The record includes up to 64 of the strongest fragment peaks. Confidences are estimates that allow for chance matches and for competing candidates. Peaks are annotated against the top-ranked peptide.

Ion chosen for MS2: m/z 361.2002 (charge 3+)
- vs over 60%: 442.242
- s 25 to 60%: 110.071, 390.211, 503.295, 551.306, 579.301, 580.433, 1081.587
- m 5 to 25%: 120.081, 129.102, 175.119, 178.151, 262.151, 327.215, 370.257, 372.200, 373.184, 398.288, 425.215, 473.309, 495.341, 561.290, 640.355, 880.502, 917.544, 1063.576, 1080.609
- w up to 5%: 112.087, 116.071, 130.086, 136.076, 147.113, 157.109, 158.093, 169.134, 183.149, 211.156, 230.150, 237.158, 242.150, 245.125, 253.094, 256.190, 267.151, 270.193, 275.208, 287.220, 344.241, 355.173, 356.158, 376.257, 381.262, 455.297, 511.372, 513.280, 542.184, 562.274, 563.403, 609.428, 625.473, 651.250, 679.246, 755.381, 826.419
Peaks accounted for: 110.07 is imm. H; 112.09 is imm. R-NH3; 120.08 is b2-NH3²⁺; 157.11 is y1-H2O; 158.09 is y1-NH3; 175.12 is y1; 242.15 is int(IQ); 245.13 is y2-NH3; 253.09 is int(DH); 262.15 is y2; 327.22 is b3; 372.20 is y3-H2O; 373.18 is y3-NH3; 390.21 is y3; 425.22 is b4-NH3; 442.24 is b4; 503.30 is y4; 551.31 is a5; 561.29 is b5-H2O; 562.27 is b5-NH3; 579.30 is b5; 640.36 is y5; 755.38 is y6; 826.42 is y7; 1081.59 is precursor
Candidates:
1) RVADHIQSR (confidence 0.99)
PTMs: none | Error: -0.1 ppm | Matched intensity: 69% | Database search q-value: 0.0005 | Protein: 6-phosphofructo-2-kinase/fructose-2,6-bisphosphatase 4 (PFKFB4, Q16877) | Location: 229-237
Further peaks fit a co-eluting peptide: RIKPLPTKK, 3+, precursor 360.91. Ions: 147.11 is y1; 270.19 is b2; 275.21 is y2; 376.26 is y3; 398.29 is b3; 473.31 is y4; 495.34 is b4

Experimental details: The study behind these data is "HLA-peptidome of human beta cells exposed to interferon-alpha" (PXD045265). This sample is of Homo sapiens origin. The peptides were not produced by a protease digestion step. Instrument used: Q Exactive HF.